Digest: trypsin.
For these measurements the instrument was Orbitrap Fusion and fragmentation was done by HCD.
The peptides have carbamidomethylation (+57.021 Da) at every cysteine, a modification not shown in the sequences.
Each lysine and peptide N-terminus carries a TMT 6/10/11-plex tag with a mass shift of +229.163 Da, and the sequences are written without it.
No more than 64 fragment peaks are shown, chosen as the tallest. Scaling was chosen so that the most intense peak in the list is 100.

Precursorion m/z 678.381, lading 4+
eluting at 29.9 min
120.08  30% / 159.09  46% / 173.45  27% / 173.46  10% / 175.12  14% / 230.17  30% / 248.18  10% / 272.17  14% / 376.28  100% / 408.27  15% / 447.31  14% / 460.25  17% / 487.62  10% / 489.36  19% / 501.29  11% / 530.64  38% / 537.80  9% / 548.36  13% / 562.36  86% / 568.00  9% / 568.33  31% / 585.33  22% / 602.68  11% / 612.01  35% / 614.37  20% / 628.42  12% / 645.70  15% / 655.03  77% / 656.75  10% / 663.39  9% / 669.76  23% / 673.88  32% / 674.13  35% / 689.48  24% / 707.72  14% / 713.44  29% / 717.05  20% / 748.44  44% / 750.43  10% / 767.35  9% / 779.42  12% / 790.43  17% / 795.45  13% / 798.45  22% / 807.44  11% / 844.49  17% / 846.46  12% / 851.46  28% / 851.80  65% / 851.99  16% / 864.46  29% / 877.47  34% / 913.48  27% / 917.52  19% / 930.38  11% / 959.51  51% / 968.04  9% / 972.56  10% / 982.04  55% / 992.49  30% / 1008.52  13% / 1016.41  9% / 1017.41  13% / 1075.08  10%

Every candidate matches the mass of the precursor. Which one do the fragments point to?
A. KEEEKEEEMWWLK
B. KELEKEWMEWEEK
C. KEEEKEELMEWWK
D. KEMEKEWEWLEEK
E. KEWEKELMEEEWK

KEEEKEELMEWWK (C). Looking at matched b and y ions, we get 5 for A, 1 for B, 16 for C, 1 for D and 4 for E.

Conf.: 99%
Marked peaks: y1+ at 376.28 | y2+ at 562.36 | b10+++ at 655.03 | b10++ at 982.04 | Imm-W at 159.09 | y3+ at 748.44 | b7+++ at 530.64 | precursor-NH3++++ at 674.13 | b9+++ at 612.01 | y4+ at 877.47 | precursor-H2O++++ at 673.88 | b8+++ at 568.33 | cleaved tag at 230.17 | b11+++ at 717.05 | b9++ at 917.52 | b8++ at 851.99 | b7++ at 795.45 | y5+ at 1008.52 | b6+++ at 487.62 | b11++ at 1075.08
Likely also present: GVDIVMDPLGGSDTAK (3+, m/z 678.37): y2+ at 447.31 | b3+ at 501.29 | y3+ at 548.36 | b4+ at 614.37 | y4+ at 663.39 | b5+ at 713.44 | y6+ at 807.44 | y7+ at 864.46 | b7+ at 959.51